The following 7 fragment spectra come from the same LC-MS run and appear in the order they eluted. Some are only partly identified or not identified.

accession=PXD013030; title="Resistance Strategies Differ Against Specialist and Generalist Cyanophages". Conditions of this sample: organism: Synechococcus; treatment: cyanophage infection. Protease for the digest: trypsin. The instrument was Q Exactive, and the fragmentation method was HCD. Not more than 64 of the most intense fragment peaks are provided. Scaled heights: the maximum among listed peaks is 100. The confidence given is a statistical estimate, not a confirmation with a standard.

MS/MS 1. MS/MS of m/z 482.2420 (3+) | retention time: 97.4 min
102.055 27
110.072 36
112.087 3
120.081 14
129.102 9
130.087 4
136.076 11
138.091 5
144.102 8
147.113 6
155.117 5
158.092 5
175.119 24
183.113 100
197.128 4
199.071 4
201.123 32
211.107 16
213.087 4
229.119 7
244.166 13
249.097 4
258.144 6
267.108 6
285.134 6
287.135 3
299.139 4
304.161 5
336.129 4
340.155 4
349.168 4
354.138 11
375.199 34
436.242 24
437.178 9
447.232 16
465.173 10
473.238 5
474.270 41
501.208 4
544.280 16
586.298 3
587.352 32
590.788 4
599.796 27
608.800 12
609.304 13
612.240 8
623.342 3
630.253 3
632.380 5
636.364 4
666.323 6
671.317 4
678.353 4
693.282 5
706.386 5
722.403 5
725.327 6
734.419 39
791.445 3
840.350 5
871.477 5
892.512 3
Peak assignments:
* 175.119 = y1 +R
* 304.161 = y2 +E
* 375.199 = y3 +A
* 474.270 = y4 +V
* 587.352 = y5 +I
* 734.419 = y6 +F
* 871.477 = y7 +H
* 436.242 = y7++
* 544.280 = y9++ +SE
* 158.092 = y1-NH3
* 287.135 = y2-NH3
* 693.282 = b6-H2O
* 840.350 = b7-H2O
* 102.055 = a1
* 201.123 = int IN(+0.98)-CO
* 229.119 = int IN(+0.98)
* 249.097 = int EH-H2O
* 267.108 = int EH
* 285.134 = int HF
* 336.129 = int SEH-H2O
* 354.138 = int SEH
* 501.208 = int SEHF
* 110.072 = imm H
* 112.087 = imm R-NH3
* 120.081 = imm F
Matches:
1) EIN(+0.98)SEHFIVAER (90%)
Explained intensity: 52%
Order taken from the database: E1-N3, S4-E5

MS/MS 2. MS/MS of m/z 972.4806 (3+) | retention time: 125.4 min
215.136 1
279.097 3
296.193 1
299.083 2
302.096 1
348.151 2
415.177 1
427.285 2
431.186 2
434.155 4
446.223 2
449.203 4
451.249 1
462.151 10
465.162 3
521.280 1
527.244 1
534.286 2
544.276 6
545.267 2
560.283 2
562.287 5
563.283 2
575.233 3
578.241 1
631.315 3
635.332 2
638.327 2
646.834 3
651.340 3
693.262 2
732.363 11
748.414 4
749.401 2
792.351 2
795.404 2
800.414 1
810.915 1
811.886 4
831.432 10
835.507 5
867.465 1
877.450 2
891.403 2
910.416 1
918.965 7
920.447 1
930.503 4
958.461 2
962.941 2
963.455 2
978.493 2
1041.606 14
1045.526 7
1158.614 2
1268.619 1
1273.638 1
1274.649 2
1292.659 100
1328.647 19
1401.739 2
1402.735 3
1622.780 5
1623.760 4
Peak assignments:
* 521.280 = y5
* 635.332 = y6 +N
* 748.414 = y7 +L
* 877.450 = y8 +E
* 978.493 = y9 +T
* 1292.659 = y12 +LSN
* 646.834 = y12++
* 1622.780 = b16
* 811.886 = b16++
* 1268.619 = b25++
* 1274.649 = y12-H2O
* 638.327 = y12-NH3++
Matches:
1) TSLTEAVAAADSQ(+0.98)GRYLSNTELNAAFGR at M+1 (35%)
2) TSLTEAVAAADSQGRYLSN(+0.98)TELNAAFGR at M+1 (10%)

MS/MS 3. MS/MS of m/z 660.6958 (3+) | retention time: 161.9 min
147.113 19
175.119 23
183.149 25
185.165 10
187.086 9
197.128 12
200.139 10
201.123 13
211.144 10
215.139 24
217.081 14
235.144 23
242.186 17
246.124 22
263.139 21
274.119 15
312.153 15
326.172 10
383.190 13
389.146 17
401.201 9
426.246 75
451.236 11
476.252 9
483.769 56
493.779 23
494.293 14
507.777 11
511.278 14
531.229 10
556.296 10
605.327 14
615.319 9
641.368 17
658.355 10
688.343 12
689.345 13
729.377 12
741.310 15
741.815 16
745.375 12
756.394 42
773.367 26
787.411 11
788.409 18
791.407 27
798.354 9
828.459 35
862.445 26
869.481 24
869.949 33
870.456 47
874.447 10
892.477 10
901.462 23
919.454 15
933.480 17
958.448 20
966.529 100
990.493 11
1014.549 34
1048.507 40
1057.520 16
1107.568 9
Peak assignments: none made
Matches: unassigned

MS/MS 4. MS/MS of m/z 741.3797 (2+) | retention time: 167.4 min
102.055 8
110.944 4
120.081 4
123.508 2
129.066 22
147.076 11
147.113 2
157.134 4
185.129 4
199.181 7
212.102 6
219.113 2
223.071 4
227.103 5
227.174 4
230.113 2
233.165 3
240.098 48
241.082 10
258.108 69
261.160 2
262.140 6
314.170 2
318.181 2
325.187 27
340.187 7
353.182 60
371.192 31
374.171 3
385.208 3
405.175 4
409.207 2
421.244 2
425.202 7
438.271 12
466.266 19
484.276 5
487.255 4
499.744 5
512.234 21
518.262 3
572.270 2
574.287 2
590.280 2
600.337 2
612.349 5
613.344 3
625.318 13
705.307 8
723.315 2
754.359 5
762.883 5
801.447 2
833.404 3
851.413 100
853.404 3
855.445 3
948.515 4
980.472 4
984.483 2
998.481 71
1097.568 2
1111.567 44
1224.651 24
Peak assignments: none made
Matches: unassigned

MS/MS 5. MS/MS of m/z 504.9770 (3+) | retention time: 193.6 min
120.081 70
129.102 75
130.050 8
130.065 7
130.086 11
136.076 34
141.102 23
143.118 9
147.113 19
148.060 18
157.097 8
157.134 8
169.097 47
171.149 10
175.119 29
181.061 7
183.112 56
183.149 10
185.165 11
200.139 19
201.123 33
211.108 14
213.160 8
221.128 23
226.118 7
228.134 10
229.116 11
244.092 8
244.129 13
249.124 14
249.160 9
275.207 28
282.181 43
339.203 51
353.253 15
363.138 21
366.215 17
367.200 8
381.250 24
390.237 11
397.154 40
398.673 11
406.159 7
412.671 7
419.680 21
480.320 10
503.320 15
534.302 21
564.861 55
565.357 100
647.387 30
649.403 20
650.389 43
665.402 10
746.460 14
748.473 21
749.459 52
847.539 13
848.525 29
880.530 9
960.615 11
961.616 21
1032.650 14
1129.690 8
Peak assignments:
* 147.113 = y1 +K
* 275.207 = y2 +K
* 390.237 = y3 +N(+0.98)
* 503.320 = y4 +L
* 650.389 = y5 +F
* 749.459 = y6 +V
* 848.525 = y7 +V
* 961.616 = y8 +L
* 1032.650 = y9 +A
* 1129.690 = y10 +P
* 565.357 = y10++
* 228.134 = b2 +QV
* 665.402 = b7
* 129.102 = y1-H2O
* 130.086 = y1-NH3
* 211.108 = b2-NH3
* 366.215 = b4-H2O
* 367.200 = b4-NH3
* 534.302 = b6-H2O
* 647.387 = b7-H2O
* 746.460 = b8-H2O
* 200.139 = a2
* 282.181 = int PAL
* 381.250 = int VPAL
* 480.320 = int PALVV
* 120.081 = imm F
Matches:
1) QVGVPALVVFLN(+0.98)KK (99%)
Explained intensity: 50%
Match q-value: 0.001
Order taken from the database: Q1-V2, G3-V4

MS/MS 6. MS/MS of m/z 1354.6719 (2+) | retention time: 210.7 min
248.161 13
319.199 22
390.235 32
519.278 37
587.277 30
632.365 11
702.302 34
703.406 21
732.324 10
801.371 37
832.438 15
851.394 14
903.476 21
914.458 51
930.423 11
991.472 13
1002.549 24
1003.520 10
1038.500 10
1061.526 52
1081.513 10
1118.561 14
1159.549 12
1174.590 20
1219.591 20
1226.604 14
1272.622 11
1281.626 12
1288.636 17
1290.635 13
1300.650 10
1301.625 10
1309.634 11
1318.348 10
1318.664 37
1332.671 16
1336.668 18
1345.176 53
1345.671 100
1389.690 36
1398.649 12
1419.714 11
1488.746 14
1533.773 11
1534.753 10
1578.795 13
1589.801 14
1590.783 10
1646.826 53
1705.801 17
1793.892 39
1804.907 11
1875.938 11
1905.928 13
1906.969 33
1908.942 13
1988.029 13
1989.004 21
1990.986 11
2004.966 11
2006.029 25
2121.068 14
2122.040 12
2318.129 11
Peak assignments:
* 248.161 = y2 +TK
* 319.199 = y3 +A
* 390.235 = y4 +A
* 519.278 = y5 +E
* 632.365 = y6 +I
* 703.406 = y7 +A
* 832.438 = y8 +E
* 903.476 = y9 +A
* 1002.549 = y10 +V
* 1174.590 = y12 +GD
* 1288.636 = y13 +N
* 1389.690 = y14 +T
* 1488.746 = y15 +V
* 1589.801 = y16 +T
* 1646.826 = y17 +G
* 1793.892 = y18 +F
* 1906.969 = y19 +L
* 2006.029 = y20 +V
* 1003.520 = y20++
* 2121.068 = y21 +D
* 587.277 = b6
* 702.302 = b7 +D
* 801.371 = b8 +V
* 914.458 = b9 +L
* 1061.526 = b10 +F
* 1118.561 = b11 +G
* 1219.591 = b12 +T
* 1318.664 = b13 +V
* 1419.714 = b14 +T
* 1533.773 = b15 +N
* 1590.783 = b16 +G
* 1705.801 = b17 +D
* 1804.907 = b18 +V
* 1875.938 = b19 +A
* 2004.966 = b20 +E
* 1038.500 = b21++ +A
* 2318.129 = b23 +IE
* 1159.549 = b23++
* 1988.029 = y20-H2O
* 1989.004 = y20-NH3
* 1281.626 = y26-NH3++
* 1300.650 = b13-H2O
* 1301.625 = b13-NH3
* 1272.622 = b26-NH3++
* 1345.176 = parent-H2O++
* 1345.671 = parent-NH3++
Matches:
1) KQTGGDDVLFGTVTNGDVAEAIEAATK at M+1 (99%)
Explained intensity: 83%
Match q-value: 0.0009
Order taken from the database: K1-D6, T26-K27

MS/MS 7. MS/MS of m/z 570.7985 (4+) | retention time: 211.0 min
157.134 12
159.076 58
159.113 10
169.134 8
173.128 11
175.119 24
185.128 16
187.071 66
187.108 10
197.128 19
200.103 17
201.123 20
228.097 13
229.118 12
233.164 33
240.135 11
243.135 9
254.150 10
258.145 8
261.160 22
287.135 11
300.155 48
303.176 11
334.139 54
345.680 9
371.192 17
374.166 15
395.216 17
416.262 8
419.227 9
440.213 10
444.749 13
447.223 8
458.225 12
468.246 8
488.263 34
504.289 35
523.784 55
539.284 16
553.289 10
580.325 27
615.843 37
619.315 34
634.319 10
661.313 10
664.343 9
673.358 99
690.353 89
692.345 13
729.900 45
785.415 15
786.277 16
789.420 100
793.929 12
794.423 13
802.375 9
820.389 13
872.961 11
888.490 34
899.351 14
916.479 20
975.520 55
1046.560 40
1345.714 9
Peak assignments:
* 175.119 = y1 +R
* 888.490 = y8
* 444.749 = y8++
* 1046.560 = y10 +SA
* 523.784 = y10++
* 580.325 = y11++ +L
* 615.843 = y12++ +A
* 1345.714 = y13 +D
* 673.358 = y13++
* 729.900 = y14++ +L
* 793.929 = y15++ +Q
* 187.071 = b2 +GE
* 785.415 = y15-NH3++
* 159.076 = a2
* 240.135 = int LSG-H2O
* 258.145 = int LSG
* 300.155 = int LDA
* 371.192 = int VAE(+14.02)G
Matches:
1) GEYLSGSQLDALSATVAE(+14.02)GNKR (25%)
2) GEYLSGSQLDALSATVAEGNK(+14.02)R (5%)
3) GEYLSGSQLDALSAVTAE(+14.02)GNKR (5%)